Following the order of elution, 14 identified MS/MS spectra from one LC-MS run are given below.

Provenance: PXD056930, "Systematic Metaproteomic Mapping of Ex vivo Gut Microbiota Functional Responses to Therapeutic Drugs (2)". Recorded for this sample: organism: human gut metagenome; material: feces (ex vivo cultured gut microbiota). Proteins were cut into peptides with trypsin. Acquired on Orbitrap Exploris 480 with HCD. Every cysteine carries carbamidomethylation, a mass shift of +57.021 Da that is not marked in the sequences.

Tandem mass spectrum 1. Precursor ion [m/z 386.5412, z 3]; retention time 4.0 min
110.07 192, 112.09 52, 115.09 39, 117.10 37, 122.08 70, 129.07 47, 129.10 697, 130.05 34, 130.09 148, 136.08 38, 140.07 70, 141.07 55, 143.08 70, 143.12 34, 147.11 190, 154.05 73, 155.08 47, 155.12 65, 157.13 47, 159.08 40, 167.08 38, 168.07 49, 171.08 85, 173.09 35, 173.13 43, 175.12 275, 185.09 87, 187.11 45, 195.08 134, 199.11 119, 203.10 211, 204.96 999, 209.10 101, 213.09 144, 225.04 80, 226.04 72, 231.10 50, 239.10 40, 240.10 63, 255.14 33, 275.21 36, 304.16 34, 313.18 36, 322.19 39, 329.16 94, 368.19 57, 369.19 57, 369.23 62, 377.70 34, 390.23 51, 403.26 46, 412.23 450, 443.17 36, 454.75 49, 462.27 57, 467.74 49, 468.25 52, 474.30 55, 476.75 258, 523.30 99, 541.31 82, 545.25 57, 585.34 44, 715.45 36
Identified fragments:
147.11	y_1 +K
275.21	y_2 +K
403.26	y_4 +GA
474.30	y_5 +A
715.45	y_7 +IQ
462.27	y_9²⁺ +AH
443.17	b_4
129.10	y_1-H2O
130.09	y_1-NH3
585.34	y_6-NH3
171.08	b_2-CH4SO
110.07	imm. H
Peptide matches:
1) SM[Oxidation]AHIQAGAKK, 0.90
Elemental formula: C48H84N16O15S
Measured neutral mass: 1156.602 Da

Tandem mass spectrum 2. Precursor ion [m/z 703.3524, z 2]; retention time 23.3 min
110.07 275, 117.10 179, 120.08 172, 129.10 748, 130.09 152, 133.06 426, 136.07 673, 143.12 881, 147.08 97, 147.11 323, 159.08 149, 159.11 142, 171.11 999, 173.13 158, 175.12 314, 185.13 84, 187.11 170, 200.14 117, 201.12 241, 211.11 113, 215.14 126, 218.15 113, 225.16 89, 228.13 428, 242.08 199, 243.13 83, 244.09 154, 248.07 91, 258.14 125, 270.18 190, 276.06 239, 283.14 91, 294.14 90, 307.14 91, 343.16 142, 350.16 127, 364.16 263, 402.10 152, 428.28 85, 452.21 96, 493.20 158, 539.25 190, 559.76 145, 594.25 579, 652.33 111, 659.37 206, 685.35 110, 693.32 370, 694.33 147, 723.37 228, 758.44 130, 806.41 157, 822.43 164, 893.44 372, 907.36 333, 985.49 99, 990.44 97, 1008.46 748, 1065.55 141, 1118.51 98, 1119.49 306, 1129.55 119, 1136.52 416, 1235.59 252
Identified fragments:
147.11	y_1 +K
307.14	y_2 +C
364.16	y_3 +G
493.20	y_4 +E
594.25	y_5 +T
693.32	y_6 +V
806.41	y_7 +L
893.44	y_8 +S
1008.46	y_9 +D
1136.52	y_10 +Q
1235.59	y_11 +V
171.11	b_2 +AV
270.18	b_3 +V
129.10	y_1-H2O
130.09	y_1-NH3
990.44	y_9-H2O
1118.51	y_10-H2O
1119.49	y_10-NH3
559.76	y_10-H2O²⁺
143.12	a_2
173.13	SL-CO internal
200.14	VQ-CO internal
201.12	SL internal
228.13	VQ internal
244.09	QD internal
343.16	VQD internal
Peptide matches:
1) AVVQDSLVTEGCK, 0.99
Elemental formula: C58H100N16O22S
Measured neutral mass: 1404.690 Da

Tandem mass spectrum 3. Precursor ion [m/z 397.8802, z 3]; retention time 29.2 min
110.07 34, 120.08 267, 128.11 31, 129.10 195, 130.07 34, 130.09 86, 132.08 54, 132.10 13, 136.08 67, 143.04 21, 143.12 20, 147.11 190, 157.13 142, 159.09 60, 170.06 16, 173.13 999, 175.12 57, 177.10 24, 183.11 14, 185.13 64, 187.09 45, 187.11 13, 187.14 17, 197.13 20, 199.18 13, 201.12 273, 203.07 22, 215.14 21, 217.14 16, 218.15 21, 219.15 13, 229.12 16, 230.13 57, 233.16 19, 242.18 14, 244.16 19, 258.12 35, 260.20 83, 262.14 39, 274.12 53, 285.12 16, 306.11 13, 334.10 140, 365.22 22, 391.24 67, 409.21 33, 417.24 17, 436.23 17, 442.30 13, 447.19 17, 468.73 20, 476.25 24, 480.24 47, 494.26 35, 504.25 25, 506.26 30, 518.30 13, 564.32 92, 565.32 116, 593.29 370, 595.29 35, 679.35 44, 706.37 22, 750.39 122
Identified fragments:
175.12	y_1 +R
436.23	y_3 +NF
564.32	y_4 +K
679.35	y_5 +D
750.39	y_6 +A
468.73	y_7²⁺ +W
504.25	y_8²⁺ +A
185.13	b_2 +AL
157.13	a_2
120.08	imm. F
159.09	imm. W
Peptide matches:
1) ALAWADKNFR, 0.99
Elemental formula: C55H82N16O14
Measured neutral mass: 1190.619 Da

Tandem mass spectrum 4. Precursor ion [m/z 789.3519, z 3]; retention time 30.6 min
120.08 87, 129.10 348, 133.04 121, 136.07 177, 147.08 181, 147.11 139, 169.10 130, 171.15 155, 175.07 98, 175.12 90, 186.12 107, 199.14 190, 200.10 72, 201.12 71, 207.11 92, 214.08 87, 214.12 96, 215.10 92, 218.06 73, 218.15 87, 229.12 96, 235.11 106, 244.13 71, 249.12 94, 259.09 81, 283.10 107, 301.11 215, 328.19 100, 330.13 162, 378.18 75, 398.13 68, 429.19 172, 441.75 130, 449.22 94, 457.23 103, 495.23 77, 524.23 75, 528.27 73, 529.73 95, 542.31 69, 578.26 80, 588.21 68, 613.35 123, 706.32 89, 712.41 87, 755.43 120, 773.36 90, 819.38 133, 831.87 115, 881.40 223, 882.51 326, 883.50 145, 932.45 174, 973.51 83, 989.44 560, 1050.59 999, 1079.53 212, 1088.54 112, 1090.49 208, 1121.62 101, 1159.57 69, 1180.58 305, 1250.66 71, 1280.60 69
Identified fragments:
147.11	y_1 +K
218.15	y_2 +A
378.18	y_3 +C
449.22	y_4 +A
578.26	y_5 +E
706.32	y_6 +Q
989.44	y_8 +PW
495.23	y_8²⁺
1090.49	y_9 +T
831.87	y_14²⁺
881.40	y_15²⁺ +V
175.07	b_2 +SS
129.10	y_1-H2O
201.12	y_2-NH3
214.08	b_3-H2O
588.21	b_6-NH3
147.08	a_2
330.13	DVD internal
429.19	VDVD internal
133.04	imm. C(cam)
Peptide matches:
1) SSGCNVVDVDDKTPWQEACAK, 0.99
Elemental formula: C97H152N28O37S2
Measured neutral mass: 2365.034 Da

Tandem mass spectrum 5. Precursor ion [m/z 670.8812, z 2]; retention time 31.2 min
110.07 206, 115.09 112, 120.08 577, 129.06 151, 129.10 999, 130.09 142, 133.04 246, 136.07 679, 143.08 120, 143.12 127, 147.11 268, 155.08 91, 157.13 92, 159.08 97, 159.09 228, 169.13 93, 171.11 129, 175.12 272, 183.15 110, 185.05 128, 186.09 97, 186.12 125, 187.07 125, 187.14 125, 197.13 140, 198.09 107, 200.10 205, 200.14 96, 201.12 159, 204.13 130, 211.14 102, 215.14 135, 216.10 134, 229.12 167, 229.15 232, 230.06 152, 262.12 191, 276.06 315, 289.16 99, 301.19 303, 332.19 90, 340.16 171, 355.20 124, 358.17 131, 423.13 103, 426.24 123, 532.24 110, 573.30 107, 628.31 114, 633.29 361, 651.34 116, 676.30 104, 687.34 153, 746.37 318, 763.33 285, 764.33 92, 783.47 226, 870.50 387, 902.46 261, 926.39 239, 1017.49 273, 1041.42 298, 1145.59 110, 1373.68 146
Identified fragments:
147.11	y_1 +K
204.13	y_2 +G
332.19	y_3 +Q
783.47	y_8
870.50	y_9 +S
143.08	b_2 +AA
358.17	b_4 +NT
129.10	y_1-H2O
130.09	y_1-NH3
186.12	y_2-H2O
340.16	b_4-H2O
115.09	a_2
Peptide matches:
1) AANTISPVAALQGK, 0.90
Elemental formula: C58H101N17O19
Measured neutral mass: 1339.748 Da
Apparently also in the isolation window: CDFNVPMKDGVITNENR (3+, m/z 670.31): y_1 175.12, b_2 276.06, y_2 289.16, b_3 423.13, y_4 532.24, y_5 633.29, y_6 746.37, y_8 902.46, y_9 1017.49, y_10 1145.59, y_12 1373.68

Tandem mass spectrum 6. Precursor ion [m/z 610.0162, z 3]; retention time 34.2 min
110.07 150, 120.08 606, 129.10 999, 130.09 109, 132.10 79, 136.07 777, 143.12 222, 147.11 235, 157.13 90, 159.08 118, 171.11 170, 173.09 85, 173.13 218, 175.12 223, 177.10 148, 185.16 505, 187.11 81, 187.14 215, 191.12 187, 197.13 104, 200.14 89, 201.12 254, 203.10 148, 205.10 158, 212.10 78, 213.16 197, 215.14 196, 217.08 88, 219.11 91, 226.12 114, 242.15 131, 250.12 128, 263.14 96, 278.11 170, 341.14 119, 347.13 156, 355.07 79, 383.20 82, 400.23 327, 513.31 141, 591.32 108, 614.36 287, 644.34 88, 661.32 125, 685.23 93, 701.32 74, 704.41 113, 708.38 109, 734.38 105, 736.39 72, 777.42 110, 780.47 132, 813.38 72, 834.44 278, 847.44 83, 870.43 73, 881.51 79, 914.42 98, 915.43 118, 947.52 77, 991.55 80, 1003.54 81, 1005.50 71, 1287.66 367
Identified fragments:
175.12	y_1 +R
400.23	y_3 +PQ
513.31	y_4 +L
614.36	y_5 +T
777.42	y_6 +Y
834.44	y_7 +G
947.52	y_8 +L
1287.66	y_12
644.34	y_12²⁺
708.38	y_13²⁺ +K
213.16	b_2 +VL
881.51	b_9
383.20	y_3-NH3
185.16	a_2
226.12	PGA internal
341.14	PGAD internal
136.07	imm. Y
Peptide matches:
1) VLTVKPGADLGYTLPQR, 0.99
Elemental formula: C83H138N22O24
Measured neutral mass: 1827.027 Da

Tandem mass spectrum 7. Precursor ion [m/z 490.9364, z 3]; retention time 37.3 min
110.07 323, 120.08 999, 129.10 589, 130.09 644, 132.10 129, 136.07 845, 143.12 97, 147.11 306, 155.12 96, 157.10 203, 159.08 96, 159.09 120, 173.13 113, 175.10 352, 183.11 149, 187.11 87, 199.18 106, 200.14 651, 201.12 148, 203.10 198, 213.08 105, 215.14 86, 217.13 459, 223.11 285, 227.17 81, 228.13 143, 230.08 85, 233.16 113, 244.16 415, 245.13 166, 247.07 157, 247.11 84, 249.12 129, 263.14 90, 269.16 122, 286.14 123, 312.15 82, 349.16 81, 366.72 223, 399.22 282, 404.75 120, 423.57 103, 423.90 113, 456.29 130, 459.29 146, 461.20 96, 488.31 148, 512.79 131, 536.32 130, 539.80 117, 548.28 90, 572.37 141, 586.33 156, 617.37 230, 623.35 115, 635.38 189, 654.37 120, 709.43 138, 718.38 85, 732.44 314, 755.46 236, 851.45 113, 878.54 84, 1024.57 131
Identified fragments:
147.11	y_1 +K
459.29	y_5
572.37	y_6 +I
709.43	y_7 +H
404.75	y_8²⁺ +V
1024.57	y_10 +TD
512.79	y_10²⁺
586.33	y_11²⁺ +F
423.57	y_12³⁺ +P
203.10	b_2 +TT
548.28	b_5 +PFT
129.10	y_1-H2O
130.09	y_1-NH3
200.14	y_2-H2O
201.12	y_2-NH3
175.10	a_2
461.20	PFTD internal
110.07	imm. H
120.08	imm. F
423.90	y_12³⁺ M+1
Peptide matches:
1) TTPFTDVHIALGAK, 0.99
Elemental formula: C67H107N17O20
Measured neutral mass: 1469.787 Da

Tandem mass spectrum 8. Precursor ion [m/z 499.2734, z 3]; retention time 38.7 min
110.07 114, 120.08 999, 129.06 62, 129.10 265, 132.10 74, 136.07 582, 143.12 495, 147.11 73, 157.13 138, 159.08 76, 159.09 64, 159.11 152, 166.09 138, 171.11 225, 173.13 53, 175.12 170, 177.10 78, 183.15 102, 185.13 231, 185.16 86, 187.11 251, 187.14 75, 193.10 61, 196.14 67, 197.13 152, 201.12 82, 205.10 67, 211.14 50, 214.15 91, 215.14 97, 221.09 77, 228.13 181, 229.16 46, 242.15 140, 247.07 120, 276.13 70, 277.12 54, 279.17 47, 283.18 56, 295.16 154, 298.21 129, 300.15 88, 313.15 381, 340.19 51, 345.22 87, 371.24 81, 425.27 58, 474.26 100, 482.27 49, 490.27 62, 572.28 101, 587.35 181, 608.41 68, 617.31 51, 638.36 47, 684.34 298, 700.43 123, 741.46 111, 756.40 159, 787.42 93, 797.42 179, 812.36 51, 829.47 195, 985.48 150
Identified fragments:
175.12	y_1 +R
684.34	y_6
797.42	y_7 +I
985.48	y_9 +GM
129.06	b_2 +AG
242.15	b_3 +I
214.15	a_3
110.07	imm. H
Peptide matches:
1) AGIVGIGMIGSDHLR, 0.90
Elemental formula: C64H110N20O19S
Measured neutral mass: 1494.798 Da

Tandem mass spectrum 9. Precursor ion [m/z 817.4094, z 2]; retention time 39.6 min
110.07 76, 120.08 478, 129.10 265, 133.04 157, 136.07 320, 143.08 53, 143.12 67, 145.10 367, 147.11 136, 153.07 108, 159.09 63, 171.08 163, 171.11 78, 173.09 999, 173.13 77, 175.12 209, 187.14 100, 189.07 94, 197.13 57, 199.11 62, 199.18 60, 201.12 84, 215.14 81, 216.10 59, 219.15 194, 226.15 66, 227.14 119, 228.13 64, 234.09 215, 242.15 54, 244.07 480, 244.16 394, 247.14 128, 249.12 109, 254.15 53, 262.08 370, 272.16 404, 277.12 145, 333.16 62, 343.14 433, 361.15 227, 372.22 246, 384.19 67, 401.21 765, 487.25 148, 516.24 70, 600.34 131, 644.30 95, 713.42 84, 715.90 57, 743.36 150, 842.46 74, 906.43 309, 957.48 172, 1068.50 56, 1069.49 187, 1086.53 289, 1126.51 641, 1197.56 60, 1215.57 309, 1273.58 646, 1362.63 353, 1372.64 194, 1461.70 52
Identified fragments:
147.11	y_1 +K
244.16	y_2 +P
372.22	y_4 +GA
487.25	y_5 +D
600.34	y_6 +L
713.42	y_7 +L
842.46	y_8 +E
957.48	y_9 +D
1086.53	y_10 +E
1215.57	y_11 +E
1362.63	y_12 +F
1461.70	y_13 +V
173.09	b_2 +TA
272.16	b_3 +V
129.10	y_1-H2O
226.15	y_2-H2O
227.14	y_2-NH3
1069.49	y_10-NH3
1197.56	y_11-H2O
254.15	b_3-H2O
401.21	b_4-H2O
145.10	a_2
143.12	AV-CO internal
171.11	AV internal
219.15	VF-CO internal
247.14	VF internal
249.12	FE-CO internal
277.12	FE internal
120.08	imm. F
Peptide matches:
1) TAVFEEDELLDGAPK, 0.90
Elemental formula: C72H112N16O27
Measured neutral mass: 1632.804 Da
Apparently also in the isolation window: CTVFGYYVQDPER (2+, m/z 817.37): y_1 175.12, b_2 262.08, b_3 361.15, y_4 516.24, y_5 644.30, y_6 743.36, y_7 906.43, y_9 1126.51, y_10 1273.58, y_11 1372.64

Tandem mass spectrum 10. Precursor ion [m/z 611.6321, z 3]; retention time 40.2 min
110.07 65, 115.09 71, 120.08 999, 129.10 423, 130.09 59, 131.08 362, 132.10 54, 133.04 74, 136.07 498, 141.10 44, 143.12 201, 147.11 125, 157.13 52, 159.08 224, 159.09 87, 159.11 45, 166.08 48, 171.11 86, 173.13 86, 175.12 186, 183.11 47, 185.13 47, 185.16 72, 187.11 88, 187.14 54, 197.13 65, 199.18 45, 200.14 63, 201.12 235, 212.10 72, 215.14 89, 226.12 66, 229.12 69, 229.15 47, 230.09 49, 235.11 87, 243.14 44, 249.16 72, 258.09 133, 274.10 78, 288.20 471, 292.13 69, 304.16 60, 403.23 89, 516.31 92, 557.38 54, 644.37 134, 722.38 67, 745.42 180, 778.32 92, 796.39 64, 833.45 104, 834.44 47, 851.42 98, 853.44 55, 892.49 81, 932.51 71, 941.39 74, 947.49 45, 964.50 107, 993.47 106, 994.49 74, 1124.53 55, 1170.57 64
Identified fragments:
175.12	y_1 +R
288.20	y_2 +I
403.23	y_3 +D
516.31	y_4 +I
644.37	y_5 +Q
745.42	y_6 +T
892.49	y_7 +F
1170.57	y_9 +DY
159.08	b_2 +SA
274.10	b_3 +D
778.32	b_7
941.39	b_8 +Y
131.08	a_2
201.12	ID-CO internal
229.12	ID internal
120.08	imm. F
136.07	imm. Y
Peptide matches:
1) SADFNKDYFTQIDIR, 0.99
Elemental formula: C82H121N21O27
Measured neutral mass: 1831.874 Da

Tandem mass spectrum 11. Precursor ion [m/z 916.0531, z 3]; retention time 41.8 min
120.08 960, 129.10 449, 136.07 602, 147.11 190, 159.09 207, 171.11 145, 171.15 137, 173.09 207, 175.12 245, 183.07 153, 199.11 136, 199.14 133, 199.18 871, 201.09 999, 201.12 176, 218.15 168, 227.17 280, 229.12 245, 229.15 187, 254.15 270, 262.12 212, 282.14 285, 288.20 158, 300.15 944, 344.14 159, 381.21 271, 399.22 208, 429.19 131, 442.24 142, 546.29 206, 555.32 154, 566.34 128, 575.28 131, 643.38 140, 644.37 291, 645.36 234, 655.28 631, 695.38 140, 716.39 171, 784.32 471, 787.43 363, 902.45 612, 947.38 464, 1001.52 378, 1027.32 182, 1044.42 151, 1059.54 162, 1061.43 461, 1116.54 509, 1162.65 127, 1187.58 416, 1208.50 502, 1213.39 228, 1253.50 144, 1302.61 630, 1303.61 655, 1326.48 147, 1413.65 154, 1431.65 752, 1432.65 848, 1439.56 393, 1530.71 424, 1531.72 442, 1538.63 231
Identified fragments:
147.11	y_1 +K
218.15	y_2 +A
381.21	y_3 +Y
655.28	y_6 +GGC
784.32	y_7 +E
947.38	y_8 +Y
1061.43	y_9 +N
1208.50	y_10 +F
227.17	b_2 +LI
399.22	b_4 +GD
1253.50	b_11
1439.56	b_13 +EG
1538.63	b_14 +V
129.10	y_1-H2O
201.12	y_2-NH3
199.18	a_2
120.08	imm. F
136.07	imm. Y
159.09	imm. W
Peptide matches:
1) LIGDDEHGWDDEGVFNYEGGCYAK, 0.99
Elemental formula: C120H164N30O43S
Measured neutral mass: 2745.137 Da
Apparently also in the isolation window: EAVVEDADVDAAVEELR (2+, m/z 915.44): y_1 175.12, b_2 201.09, y_2 288.20, b_3 300.15, y_4 546.29, y_5 645.36, y_7 787.43, y_8 902.45, y_9 1001.52, y_10 1116.54, y_11 1187.58, y_12 1302.61, y_13 1431.65, y_14 1530.71

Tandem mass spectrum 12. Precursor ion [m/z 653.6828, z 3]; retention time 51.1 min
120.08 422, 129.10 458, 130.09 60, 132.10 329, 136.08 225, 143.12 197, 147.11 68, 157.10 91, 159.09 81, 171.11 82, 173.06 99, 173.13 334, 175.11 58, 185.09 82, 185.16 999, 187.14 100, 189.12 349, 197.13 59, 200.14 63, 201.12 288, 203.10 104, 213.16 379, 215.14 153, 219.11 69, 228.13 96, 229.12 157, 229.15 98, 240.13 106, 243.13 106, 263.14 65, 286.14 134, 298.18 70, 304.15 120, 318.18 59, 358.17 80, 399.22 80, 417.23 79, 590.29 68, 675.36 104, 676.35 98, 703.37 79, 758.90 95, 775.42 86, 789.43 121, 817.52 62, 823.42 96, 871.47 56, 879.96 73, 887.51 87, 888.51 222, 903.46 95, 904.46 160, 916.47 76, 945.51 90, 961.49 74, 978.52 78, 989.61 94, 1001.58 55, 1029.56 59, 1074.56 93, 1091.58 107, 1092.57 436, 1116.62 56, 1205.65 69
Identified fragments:
590.29	y_5
703.37	y_6 +I
945.51	y_8 +NK
758.90	y_13²⁺
823.42	y_14²⁺ +E
879.96	y_15²⁺ +I
201.12	b_2 +SL
173.13	a_2
Peptide matches:
1) SLIETLDELNKIQTEGR, 0.90
Elemental formula: C83H143N23O31
Measured neutral mass: 1958.027 Da

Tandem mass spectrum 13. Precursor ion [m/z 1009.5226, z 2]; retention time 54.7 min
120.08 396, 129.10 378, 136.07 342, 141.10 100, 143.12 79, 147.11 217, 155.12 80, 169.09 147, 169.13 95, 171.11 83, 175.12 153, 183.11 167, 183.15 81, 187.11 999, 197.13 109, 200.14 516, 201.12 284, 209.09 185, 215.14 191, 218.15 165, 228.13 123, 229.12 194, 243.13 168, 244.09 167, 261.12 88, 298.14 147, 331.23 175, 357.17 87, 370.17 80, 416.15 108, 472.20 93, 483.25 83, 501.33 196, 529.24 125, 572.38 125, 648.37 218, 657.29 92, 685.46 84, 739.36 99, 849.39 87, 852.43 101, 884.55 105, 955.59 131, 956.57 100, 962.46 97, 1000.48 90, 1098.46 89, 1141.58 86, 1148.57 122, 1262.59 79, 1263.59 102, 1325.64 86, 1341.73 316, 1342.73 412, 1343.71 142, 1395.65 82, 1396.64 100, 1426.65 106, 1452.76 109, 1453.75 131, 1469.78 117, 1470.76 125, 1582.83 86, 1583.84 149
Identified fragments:
147.11	y_1 +K
218.15	y_2 +A
331.23	y_3 +L
501.33	y_5 +GI
572.38	y_6 +A
685.46	y_7 +L
884.55	y_9 +AQ
955.59	y_10 +A
1343.71	y_14
129.10	y_1-H2O
200.14	y_2-H2O
201.12	y_2-NH3
370.17	b_5-CH4SO
416.15	b_5-H2O
483.25	b_6-CH4SO
529.24	b_6-H2O
Peptide matches:
1) GAGTM[Oxidation]LKGDDTAAQLAGILAK, 0.90
Elemental formula: C85H148N24O30S
Measured neutral mass: 2017.031 Da

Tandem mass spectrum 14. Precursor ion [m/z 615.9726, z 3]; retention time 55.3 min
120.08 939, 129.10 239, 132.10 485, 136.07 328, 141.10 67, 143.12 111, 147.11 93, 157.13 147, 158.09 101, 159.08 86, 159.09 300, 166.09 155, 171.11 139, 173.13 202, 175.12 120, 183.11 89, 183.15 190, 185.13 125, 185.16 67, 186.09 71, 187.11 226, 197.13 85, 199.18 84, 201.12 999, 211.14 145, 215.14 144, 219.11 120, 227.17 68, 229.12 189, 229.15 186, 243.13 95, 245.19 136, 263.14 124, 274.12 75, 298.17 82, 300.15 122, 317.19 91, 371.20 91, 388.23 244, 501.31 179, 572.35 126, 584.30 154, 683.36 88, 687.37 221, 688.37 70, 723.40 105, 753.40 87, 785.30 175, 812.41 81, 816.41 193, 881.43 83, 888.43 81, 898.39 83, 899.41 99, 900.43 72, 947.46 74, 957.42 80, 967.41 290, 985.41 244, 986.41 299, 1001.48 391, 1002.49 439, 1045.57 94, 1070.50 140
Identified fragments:
175.12	y_1 +R
317.19	y_3 +AA
388.23	y_4 +A
501.31	y_5 +I
572.35	y_6 +A
687.37	y_7 +D
816.41	y_8 +E
947.46	y_9 +M
298.17	b_3 +TPV
584.30	b_6 +SQA
683.36	b_7 +V
812.41	b_8 +E
158.09	y_1-NH3
371.20	y_4-NH3
881.43	b_9-H2O
171.11	a_2
Peptide matches:
1) TPVSQAVESMEDAIAAAR, 0.98
Elemental formula: C76H128N22O29S
Measured neutral mass: 1844.896 Da